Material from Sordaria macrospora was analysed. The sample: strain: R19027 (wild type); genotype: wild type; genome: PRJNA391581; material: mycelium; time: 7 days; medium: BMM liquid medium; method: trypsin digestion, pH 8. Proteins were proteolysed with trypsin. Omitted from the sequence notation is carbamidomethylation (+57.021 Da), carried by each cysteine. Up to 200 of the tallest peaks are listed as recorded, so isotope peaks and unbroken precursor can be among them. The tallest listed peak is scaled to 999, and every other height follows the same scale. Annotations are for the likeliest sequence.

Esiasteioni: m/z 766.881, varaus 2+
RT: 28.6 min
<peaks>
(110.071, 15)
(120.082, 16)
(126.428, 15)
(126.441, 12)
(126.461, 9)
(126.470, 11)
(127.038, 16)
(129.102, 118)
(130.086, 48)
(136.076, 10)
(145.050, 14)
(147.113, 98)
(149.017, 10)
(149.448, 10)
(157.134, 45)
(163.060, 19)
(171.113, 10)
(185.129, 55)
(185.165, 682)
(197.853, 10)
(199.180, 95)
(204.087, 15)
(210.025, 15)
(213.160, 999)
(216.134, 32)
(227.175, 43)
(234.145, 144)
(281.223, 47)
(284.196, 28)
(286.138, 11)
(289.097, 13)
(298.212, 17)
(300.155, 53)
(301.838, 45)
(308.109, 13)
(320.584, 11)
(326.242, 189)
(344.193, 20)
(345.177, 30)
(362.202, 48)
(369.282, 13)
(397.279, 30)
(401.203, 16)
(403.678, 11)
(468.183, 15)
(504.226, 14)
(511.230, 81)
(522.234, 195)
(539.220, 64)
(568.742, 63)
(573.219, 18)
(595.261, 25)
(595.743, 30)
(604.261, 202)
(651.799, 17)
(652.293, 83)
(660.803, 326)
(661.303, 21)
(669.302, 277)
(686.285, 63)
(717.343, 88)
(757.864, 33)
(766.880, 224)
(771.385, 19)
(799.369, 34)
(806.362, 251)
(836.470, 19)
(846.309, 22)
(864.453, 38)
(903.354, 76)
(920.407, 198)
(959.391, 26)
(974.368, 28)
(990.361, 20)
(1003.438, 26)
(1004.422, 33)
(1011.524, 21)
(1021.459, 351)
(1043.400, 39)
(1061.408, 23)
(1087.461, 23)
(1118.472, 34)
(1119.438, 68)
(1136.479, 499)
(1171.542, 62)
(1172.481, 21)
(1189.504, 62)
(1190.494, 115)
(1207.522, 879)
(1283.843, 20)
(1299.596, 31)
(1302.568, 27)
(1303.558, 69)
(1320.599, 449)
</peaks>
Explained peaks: 147.113 y1; 234.145 y2; 362.202 y3; 522.234 y4; 669.302 y5; 806.362 y6; 403.678 y6++; 920.407 y7; 1021.459 y8; 511.230 y8++; 1136.479 y9; 568.742 y9++; 1207.522 y10; 604.261 y10++; 1320.599 y11; 660.803 y11++; 717.343 y12++; 213.160 b2; 326.242 b3; 397.279 b4; 864.453 b8; 1011.524 b9; 1171.542 b10; 129.102 y1-H2O; 130.086 y1-NH3; 216.134 y2-H2O; 344.193 y3-H2O; 345.177 y3-NH3; 504.226 y4-H2O; 1003.438 y8-H2O; 1004.422 y8-NH3; 1118.472 y9-H2O; 1119.438 y9-NH3; 1189.504 y10-H2O; 1190.494 y10-NH3; 595.261 y10-H2O++; 595.743 y10-NH3++; 1303.558 y11-NH3; 651.799 y11-H2O++; 652.293 y11-NH3++; 185.165 a2; 369.282 a4; 757.864 precursor-H2O++; 766.880 precursor++; 157.134 IA-CO internal; 185.129 IA internal; 199.180 LI-CO internal; 227.175 LI internal; 289.097 CQ internal; 298.212 LIA internal; 300.155 IAD internal; 401.203 IADT internal; 468.183 DTNH internal; 110.071 immonium H; 120.082 immonium F; 661.303 y11++ iso1
Call: VLIADTNHFCQSK (very high)
Theoretical neutral mass: 1531.7453 Da; Cleavages seen: 12 of 12; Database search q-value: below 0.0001; Protein: alpha-amylase (SMACR_03618, A0A8S9A1M9); Location: 410-422; Species: Sordaria macrospora; Observed mass: 1531.747 Da